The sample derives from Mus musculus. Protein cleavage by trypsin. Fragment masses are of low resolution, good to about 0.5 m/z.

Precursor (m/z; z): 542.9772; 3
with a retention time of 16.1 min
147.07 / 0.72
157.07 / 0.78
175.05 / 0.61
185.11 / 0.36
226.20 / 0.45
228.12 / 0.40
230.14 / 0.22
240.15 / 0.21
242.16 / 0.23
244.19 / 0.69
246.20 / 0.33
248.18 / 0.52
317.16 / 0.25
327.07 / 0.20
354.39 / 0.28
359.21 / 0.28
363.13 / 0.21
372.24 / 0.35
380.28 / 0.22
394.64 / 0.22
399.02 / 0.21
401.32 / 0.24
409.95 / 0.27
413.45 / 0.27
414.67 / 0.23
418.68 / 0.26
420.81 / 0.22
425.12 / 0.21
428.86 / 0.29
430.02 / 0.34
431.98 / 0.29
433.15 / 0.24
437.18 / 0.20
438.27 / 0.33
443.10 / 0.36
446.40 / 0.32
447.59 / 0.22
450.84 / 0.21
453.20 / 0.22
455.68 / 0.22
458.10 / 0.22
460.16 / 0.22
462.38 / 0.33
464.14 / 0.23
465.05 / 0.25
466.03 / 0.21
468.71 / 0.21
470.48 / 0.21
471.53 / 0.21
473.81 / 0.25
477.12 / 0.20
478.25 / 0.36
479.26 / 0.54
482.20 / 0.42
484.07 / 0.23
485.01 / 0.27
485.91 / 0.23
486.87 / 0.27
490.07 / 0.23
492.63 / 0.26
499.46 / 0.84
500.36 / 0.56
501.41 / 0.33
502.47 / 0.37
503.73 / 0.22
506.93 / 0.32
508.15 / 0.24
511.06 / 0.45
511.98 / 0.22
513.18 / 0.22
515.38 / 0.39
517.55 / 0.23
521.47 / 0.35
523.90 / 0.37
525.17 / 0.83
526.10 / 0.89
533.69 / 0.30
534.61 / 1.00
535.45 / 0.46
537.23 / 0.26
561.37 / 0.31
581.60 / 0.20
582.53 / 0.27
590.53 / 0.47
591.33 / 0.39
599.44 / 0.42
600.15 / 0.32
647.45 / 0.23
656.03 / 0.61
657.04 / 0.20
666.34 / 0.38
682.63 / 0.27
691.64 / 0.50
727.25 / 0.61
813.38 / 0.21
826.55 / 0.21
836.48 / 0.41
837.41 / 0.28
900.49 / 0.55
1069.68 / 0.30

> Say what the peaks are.
- y1 +K, 147.07
- y2 +P, 244.19
- y3 +K, 372.24
- y7, 826.55
- y8^2+ +E, 478.25
- y9 +N, 1069.68
- y10^2+ +Q, 599.44
- y11^2+ +I, 656.03
- y12^2+ +A, 691.64
- y13^2+ +A, 727.25
- b2 +SS, 175.05
- b3 +A, 246.20
- b4 +A, 317.16
- b8^2+, 401.32
- y2-H2O, 226.20
- precursor-H2O^3+, 537.23

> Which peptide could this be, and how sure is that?
SSAAIQNETPKKKPK
Posterior probability: 99%

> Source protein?
Protein FAM76B (Fam76b, Q80XP8), residues 207 to 221.

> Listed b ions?
b2, b3, b4 and b8.

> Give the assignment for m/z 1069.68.
m/z 1069.68: y9, the last 9 residues (NETPKKKPK), charge 1+.